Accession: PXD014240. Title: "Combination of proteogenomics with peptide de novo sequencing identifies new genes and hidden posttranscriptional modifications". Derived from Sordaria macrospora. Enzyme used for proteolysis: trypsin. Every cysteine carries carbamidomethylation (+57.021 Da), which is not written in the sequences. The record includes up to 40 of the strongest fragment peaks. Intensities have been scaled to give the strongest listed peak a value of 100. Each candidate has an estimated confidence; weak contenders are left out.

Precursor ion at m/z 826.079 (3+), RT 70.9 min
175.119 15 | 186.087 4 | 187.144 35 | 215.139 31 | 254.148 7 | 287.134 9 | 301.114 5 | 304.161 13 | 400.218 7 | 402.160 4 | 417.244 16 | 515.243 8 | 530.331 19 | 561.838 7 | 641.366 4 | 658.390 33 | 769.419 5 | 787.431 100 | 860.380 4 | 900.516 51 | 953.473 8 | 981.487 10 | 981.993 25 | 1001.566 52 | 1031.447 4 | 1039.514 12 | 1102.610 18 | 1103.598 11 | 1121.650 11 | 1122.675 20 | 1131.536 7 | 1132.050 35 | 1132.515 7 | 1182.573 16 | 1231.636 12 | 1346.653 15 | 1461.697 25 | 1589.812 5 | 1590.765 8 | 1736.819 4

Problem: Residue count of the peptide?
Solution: A total of 22 residues.

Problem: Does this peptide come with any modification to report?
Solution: No, nothing to report.

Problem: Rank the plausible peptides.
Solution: LTGQDGPAFKDDETTIEQLIER (99%)

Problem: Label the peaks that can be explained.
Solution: 787.431 y6; 1001.566 y8; 900.516 y7; 187.144 a2; 658.390 y5; 215.139 b2; 1461.697 y12; 530.331 y4; 1102.610 y9; 417.244 y3; 175.119 y1; 304.161 y2; 1231.636 y10; 981.487 y17++; 287.134 y2-NH3; 515.243 b5; 1131.536 y20++; 400.218 b4; 254.148 b3-H2O; 301.114 int(GQD); 769.419 y6-H2O; 1589.812 y13; 186.087 int(GQ); 402.160 int(TGQD); 641.366 y5-NH3

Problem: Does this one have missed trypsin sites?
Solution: 1: after K10.